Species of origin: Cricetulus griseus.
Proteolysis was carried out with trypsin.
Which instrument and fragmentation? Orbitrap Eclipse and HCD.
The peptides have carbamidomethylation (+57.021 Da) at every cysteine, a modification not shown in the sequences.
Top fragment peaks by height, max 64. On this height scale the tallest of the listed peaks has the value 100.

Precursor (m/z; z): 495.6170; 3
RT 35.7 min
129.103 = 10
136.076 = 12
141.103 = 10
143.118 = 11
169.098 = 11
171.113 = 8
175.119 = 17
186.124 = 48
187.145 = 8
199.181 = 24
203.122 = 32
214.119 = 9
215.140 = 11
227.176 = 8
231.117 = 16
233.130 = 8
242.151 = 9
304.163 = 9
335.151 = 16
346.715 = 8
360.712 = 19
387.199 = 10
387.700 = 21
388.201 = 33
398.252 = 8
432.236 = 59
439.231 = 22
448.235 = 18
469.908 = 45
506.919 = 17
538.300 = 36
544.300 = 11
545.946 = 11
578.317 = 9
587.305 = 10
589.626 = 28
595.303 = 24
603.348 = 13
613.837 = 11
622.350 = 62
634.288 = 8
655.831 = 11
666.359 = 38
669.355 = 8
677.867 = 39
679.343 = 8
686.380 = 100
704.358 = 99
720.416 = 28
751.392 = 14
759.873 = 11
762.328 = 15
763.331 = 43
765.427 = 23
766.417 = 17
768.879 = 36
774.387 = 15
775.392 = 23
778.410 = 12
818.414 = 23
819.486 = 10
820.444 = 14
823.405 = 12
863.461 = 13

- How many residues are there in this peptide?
  Peptide length = 12 residues.

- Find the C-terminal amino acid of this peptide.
  Arginine, symbol R.

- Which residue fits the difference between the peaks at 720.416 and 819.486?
  gap=99.070; residue=valine (V); residue mass=99.068

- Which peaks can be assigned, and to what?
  [(175.119, "y1"), (439.231, "y3"), (538.300, "y4"), (666.359, "y5"), (765.427, "y6"), (544.300, "y9++"), (622.350, "y10++"), (686.380, "y11++"), (242.151, "b2"), (398.252, "b3"), (720.416, "b6"), (360.712, "b6++"), (819.486, "b7"), (613.837, "y10-NH3++"), (677.867, "y11-NH3++"), (136.076, "Y immonium")]

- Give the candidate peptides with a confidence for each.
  {"IQRPPQVQVYTR": "very high, 99%"}

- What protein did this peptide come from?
  Beta-2-microglobulin (B2M, Q9WV24), residues 21 to 32.

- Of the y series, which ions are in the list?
  y1, y3, y4, y5, y6, y9, y10 and y11.

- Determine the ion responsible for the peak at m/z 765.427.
  The peak at m/z 765.427 is the ion y6, which here means the last 6 residues (VQVYTR), charge 1+.

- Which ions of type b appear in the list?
  b2, b3, b6 and b7.